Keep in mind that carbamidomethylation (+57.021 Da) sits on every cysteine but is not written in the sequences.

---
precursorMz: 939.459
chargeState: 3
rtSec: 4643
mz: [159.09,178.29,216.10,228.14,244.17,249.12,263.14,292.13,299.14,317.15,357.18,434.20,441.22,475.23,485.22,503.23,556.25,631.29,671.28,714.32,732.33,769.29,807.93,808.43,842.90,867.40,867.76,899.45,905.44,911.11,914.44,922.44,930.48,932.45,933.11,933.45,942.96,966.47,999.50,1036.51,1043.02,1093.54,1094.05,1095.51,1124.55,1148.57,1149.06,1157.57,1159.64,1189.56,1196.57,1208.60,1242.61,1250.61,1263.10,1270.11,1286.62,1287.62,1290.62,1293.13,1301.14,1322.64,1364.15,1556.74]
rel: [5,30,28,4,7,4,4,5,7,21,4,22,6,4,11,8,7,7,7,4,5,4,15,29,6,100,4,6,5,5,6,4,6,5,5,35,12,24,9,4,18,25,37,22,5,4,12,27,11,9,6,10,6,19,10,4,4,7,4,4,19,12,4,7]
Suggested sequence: TNTWQTSLSLQSFNLEVPVDDHER (0.99)
Mods: none
Formula: C122H186N34O43
Explained intensity: 75%
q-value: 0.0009
Taxon: Escherichia coli
Neutral mass: 2815.355 Da
Specificity: one end was not made by the enzyme
Residues the ladder does not order: T1-N2, S12-F13, P18-V19, H22-R24
Annotated peaks:
- 159.09: imm. W
- 216.10: b2+
- 228.14: int NL
- 299.14: b3-H2O+
- 317.15: b3+
- 357.18: int NLE
- 434.20: y7++
- 441.22: y3+
- 475.23: a4+
- 485.22: b4-H2O+
- 503.23: b4+
- 556.25: y4+
- 631.29: b5+
- 671.28: y5+
- 714.32: b6-H2O+
- 732.33: b6+
- 842.90: y14++
- 867.40: y7+
- 867.76: y22+++
- 899.45: y15++
- 914.44: b8-H2O+
- 932.45: b8+
- 933.45: prec-H2O+++
- 942.96: y16++
- 966.47: y8+
- 999.50: y17++
- 1043.02: y18++
- 1093.54: y19++
- 1094.05: y19++ M+1
- 1095.51: y9+
- 1148.57: y20-H2O++
- 1149.06: y20-NH3++
- 1157.57: y20++
- 1208.60: y10+
- 1242.61: b11-H2O+
- 1250.61: y21++
- 1301.14: y22++
- 1322.64: y11+
- 1556.74: y13+

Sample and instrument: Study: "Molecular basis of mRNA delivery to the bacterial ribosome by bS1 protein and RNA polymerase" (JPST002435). The sample is from Escherichia coli. The sample: fraction: peptide SEC fraction 8. Digestion: trypsin. Instrument and fragmentation method: Orbitrap Fusion Lumos, HCD.